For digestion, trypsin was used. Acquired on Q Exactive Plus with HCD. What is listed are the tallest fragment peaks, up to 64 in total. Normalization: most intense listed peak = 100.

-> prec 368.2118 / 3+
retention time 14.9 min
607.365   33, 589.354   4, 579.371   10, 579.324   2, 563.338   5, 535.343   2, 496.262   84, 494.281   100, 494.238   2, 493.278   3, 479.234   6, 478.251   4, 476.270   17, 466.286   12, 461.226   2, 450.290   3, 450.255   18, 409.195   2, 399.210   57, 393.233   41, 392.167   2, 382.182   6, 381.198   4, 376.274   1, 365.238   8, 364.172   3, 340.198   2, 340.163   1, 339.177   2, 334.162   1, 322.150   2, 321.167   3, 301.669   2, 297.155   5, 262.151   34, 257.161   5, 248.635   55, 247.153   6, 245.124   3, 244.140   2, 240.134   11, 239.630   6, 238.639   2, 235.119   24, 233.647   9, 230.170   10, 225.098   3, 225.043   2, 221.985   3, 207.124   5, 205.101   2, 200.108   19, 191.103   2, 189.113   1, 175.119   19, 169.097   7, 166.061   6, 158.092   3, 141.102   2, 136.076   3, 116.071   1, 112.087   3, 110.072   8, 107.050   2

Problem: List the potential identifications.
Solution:
#1 (tmt)-YTLPHSR (firm)

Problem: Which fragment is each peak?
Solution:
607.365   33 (b3+), 589.354   4 (b3-H2O+), 579.371   10 (a3+), 579.324   2 (unassigned), 563.338   5 (unassigned), 535.343   2 (unassigned), 496.262   84 (y4+), 494.281   100 (b2+), 494.238   2 (unassigned), 493.278   3 (unassigned), 479.234   6 (y4-NH3+), 478.251   4 (y4-H2O+), 476.270   17 (b2-H2O+), 466.286   12 (a2+), 461.226   2 (unassigned), 450.290   3 (unassigned), 450.255   18 (unassigned), 409.195   2 (unassigned), 399.210   57 (y3+), 393.233   41 (b1+), 392.167   2 (unassigned), 382.182   6 (y3-NH3+), 381.198   4 (y3-H2O+), 376.274   1 (unassigned), 365.238   8 (a1+), 364.172   3 (unassigned), 340.198   2 (unassigned), 340.163   1 (unassigned), 339.177   2 (unassigned), 334.162   1 (unassigned), 322.150   2 (internal-PHS), 321.167   3 (unassigned), 301.669   2 (unassigned), 297.155   5 (unassigned), 262.151   34 (y2+), 257.161   5 (unassigned), 248.635   55 (y4++), 247.153   6 (unassigned), 245.124   3 (y2-NH3+), 244.140   2 (y2-H2O+), 240.134   11 (unassigned), 239.630   6 (y4-H2O++), 238.639   2 (unassigned), 235.119   24 (internal-PH), 233.647   9 (unassigned), 230.170   10 (cleaved tag), 225.098   3 (internal-HS), 225.043   2 (unassigned), 221.985   3 (unassigned), 207.124   5 (internal-PH-CO), 205.101   2 (unassigned), 200.108   19 (y3++), 191.103   2 (y3-H2O++), 189.113   1 (unassigned), 175.119   19 (y1+), 169.097   7 (unassigned), 166.061   6 (unassigned), 158.092   3 (y1-NH3+), 141.102   2 (unassigned), 136.076   3 (Imm-Y), 116.071   1 (unassigned), 112.087   3 (Imm-R-NH3), 110.072   8 (Imm-H), 107.050   2 (unassigned)